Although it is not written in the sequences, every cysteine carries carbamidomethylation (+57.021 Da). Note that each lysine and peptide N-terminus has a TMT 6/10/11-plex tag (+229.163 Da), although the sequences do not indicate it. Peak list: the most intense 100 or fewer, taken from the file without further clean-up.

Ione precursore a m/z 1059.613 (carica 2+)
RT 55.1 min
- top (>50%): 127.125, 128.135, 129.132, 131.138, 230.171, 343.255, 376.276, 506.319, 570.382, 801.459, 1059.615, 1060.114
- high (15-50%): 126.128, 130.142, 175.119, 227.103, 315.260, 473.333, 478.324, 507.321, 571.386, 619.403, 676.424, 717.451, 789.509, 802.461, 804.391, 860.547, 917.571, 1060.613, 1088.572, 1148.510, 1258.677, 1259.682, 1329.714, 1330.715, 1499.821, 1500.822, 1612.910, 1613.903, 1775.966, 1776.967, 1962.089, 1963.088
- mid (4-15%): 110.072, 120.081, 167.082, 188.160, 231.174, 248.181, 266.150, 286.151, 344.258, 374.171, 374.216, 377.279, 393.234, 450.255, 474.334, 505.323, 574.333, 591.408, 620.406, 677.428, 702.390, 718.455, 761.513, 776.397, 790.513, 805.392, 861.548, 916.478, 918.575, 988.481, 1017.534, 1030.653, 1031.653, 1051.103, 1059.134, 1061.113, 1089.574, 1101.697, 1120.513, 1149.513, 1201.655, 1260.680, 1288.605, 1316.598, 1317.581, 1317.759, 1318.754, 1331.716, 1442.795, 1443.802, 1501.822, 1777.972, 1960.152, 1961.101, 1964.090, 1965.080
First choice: LYIGLAGLATDVQTVAQR (near certain)
Modifications: only the fixed ones
Calculated monoisotopic mass: 2117.2047 Da
Bond coverage: 14 of 17
Protein match: Proteasome subunit beta type-3 (PSMB3, P49720)
Organism: Homo sapiens
Fragment annotation:
ion	m/z
tag reporter	126.128
tag reporter	127.125
tag reporter	128.135
tag reporter	129.132
tag reporter	130.142
tag reporter	131.138
y1+	175.119
cleaved tag	230.171
cleaved tag isotope	231.174
y2-NH3+	286.151
a1+	315.260
b1+	343.255
b1+ isotope	344.258
y3+	374.216
a2+	478.324
b2+	506.319
b2+ isotope	507.321
y5+	574.333
a3+	591.408
b3+	619.403
b3+ isotope	620.406
b4+	676.424
b4+ isotope	677.428
y6+	702.390
a5+	761.513
b5+	789.509
b5+ isotope	790.513
y7+	801.459
y7+ isotope	802.461
b6+	860.547
b6+ isotope	861.548
b7+	917.571
b7+ isotope	918.575
y9+	1017.534
b8+	1030.653
b8+ isotope	1031.653
p-NH3++	1051.103
p++	1059.615
p++ isotope	1060.114
p++ 2nd isotope	1060.613
p++ 3rd isotope	1061.113
y10+	1088.572
y10+ isotope	1089.574
b9+	1101.697
y11+	1201.655
y12+	1258.677
y12+ isotope	1259.682
y12+ 2nd isotope	1260.680
b11+	1317.759
b11+ isotope	1318.754
y13+	1329.714
y13+ isotope	1330.715
y13+ 2nd isotope	1331.716
y14+	1442.795
y14+ isotope	1443.802
y15+	1499.821
y15+ isotope	1500.822
y15+ 2nd isotope	1501.822
y16+	1612.910
y16+ isotope	1613.903
y17+	1775.966
y17+ isotope	1776.967
y17+ 2nd isotope	1777.972

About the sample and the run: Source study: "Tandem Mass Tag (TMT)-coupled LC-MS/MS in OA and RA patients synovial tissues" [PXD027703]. The biological source of the sample is Homo sapiens. The sample: run type: fraction series; material: synovial tissue; mixed groups: rheumatoid arthritis pools and osteoarthritis pools; extract: high pH reversed-phase peptide fraction. Digestion enzyme: trypsin. Instrument: Q Exactive (fragmentation by HCD).